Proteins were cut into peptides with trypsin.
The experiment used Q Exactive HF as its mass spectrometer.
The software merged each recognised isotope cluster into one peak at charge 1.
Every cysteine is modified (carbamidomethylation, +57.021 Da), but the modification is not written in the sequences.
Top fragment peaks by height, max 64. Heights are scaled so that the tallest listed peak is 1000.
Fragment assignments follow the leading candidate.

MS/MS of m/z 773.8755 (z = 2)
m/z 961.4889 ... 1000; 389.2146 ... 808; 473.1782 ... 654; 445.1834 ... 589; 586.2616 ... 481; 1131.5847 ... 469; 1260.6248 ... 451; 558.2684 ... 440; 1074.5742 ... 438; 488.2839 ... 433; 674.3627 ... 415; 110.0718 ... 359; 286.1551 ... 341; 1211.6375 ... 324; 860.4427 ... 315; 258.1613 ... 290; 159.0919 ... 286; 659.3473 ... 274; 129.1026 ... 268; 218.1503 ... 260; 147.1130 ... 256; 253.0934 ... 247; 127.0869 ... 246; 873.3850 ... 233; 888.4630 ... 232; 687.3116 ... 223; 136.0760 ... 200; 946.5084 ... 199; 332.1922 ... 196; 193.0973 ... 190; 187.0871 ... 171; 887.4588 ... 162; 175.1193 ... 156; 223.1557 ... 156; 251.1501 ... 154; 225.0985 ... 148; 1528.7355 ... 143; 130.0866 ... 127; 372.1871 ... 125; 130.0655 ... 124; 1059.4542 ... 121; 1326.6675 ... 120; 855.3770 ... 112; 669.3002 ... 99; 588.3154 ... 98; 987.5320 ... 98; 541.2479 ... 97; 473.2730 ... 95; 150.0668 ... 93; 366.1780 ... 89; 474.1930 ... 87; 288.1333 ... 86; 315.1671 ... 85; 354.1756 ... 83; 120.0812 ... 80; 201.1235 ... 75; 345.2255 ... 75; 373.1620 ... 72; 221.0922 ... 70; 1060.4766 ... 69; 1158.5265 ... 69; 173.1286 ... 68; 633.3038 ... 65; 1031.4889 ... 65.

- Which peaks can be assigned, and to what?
  147.1130 [y(1)+] | 218.1503 [y(2)+] | 332.1922 [y(3)+] | 389.2146 [y(4)+] | 488.2839 [y(5)+] | 674.3627 [y(6)+] | 860.4427 [y(7)+] | 961.4889 [y(8)+] | 1074.5742 [y(9)+] | 1211.6375 [y(10)+] | 1326.6675 [y(11)+] | 221.0922 [b(2)+] | 473.1782 [b(4)+] | 586.2616 [b(5)+] | 687.3116 [b(6)+] | 873.3850 [b(7)+] | 129.1026 [y(1)-H2O+] | 130.0866 [y(1)-NH3+] | 201.1235 [y(2)-NH3+] | 315.1671 [y(3)-NH3+] | 372.1871 [y(4)-NH3+] | 669.3002 [b(6)-H2O+] | 855.3770 [b(7)-H2O+] | 193.0973 [a(2)+] | 445.1834 [a(4)+] | 558.2684 [a(5)+] | 223.1557 [internal HI-CO] | 225.0985 [internal DH-CO] | 251.1501 [internal HI] | 253.0934 [internal DH] | 258.1613 [internal WV-CO] | 286.1551 [internal WV] | 288.1333 [internal TW] | 366.1780 [internal DHI] | 110.0718 [imm H] | 136.0760 [imm Y] | 159.0919 [imm W]

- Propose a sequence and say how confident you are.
  GYDHITWWVGNAK
Probability: 99%
Also possible: none in contention

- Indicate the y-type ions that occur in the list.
  y1, y2, y3, y4, y5, y6, y7, y8, y9, y10 and y11.

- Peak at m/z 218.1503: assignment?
  The annotation at m/z 218.1503 is y(2)+, which stands for the last 2 residues (AK), charge 1+.

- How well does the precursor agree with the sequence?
  That is an error of 0.0 ppm, since the calculated m/z is 773.8755.

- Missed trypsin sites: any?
  There are none.